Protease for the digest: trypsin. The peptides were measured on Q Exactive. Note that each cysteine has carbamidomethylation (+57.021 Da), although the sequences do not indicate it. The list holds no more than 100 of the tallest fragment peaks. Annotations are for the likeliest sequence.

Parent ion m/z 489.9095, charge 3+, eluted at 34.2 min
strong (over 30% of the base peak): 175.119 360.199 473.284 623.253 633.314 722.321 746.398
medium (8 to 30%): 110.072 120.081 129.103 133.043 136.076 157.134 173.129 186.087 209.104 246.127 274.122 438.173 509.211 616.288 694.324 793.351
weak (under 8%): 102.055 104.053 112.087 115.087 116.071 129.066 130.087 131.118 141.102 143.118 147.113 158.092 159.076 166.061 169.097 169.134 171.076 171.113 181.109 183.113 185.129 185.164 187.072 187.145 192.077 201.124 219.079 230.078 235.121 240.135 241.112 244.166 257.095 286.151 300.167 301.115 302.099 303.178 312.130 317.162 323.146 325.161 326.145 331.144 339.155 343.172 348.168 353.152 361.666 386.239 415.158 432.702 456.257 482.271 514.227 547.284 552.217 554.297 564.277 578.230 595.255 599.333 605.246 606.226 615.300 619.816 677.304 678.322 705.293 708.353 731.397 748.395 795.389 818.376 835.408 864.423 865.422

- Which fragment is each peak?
  110.072 [imm(H)], 112.087 [imm(R-NH3)], 133.043 [imm(C(cam))], 143.118 [internal LG-CO], 158.092 [y1-NH3], 159.076 [internal DA-CO], 171.113 [internal LG], 175.119 [y1], 181.109 [a2], 186.087 [internal AN], 187.072 [internal DA], 209.104 [b2], 230.078 [internal ND], 246.127 [internal LC-CO], 274.122 [internal LC], 286.151 [y2-NH3], 301.115 [internal NDA], 303.178 [y2], 312.130 [b6^2+], 317.162 [y5^2+], 323.146 [b3], 331.144 [internal CLG], 343.172 [y3-NH3], 353.152 [b7-NH3^2+], 360.199 [y3], 361.666 [b7^2+], 415.158 [internal NDAN], 438.173 [b4], 456.257 [y4-NH3], 473.284 [y4], 509.211 [b5], 595.255 [a6], 605.246 [b6-H2O], 606.226 [b6-NH3], 616.288 [y5-NH3], 623.253 [b6], 633.314 [y5], 694.324 [a7], 705.293 [b7-NH3], 722.321 [b7], 746.398 [y6], 818.376 [b8-NH3], 835.408 [b8]

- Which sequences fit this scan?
  AHNDANVLCLGQR (0.99)